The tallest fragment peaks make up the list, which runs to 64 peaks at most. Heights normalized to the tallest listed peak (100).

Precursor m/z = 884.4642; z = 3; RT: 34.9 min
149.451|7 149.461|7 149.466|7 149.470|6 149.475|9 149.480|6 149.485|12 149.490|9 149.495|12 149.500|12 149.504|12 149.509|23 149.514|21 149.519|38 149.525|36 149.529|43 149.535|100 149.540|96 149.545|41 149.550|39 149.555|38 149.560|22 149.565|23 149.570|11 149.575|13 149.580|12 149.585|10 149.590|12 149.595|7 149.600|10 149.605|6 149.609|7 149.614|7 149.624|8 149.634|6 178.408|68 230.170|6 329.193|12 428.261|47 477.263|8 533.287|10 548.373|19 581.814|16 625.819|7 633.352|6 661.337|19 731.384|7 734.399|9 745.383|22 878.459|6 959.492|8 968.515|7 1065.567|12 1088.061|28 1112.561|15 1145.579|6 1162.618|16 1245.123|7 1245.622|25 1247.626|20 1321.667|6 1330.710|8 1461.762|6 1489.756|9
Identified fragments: none made
Top candidate: not identified
Neutral mass: 2650.371 Da

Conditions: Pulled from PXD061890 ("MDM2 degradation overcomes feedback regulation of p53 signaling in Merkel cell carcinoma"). Source organism: Homo sapiens. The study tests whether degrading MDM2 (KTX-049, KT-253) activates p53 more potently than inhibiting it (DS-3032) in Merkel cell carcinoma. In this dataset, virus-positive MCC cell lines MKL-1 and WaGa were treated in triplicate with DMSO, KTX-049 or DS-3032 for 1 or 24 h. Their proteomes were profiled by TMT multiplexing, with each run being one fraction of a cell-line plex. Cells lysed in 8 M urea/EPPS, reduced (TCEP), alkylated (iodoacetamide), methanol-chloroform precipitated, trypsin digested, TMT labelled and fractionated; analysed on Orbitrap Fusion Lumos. Protein cleavage by trypsin. MS/MS on Orbitrap Fusion Lumos, fragmentation by HCD.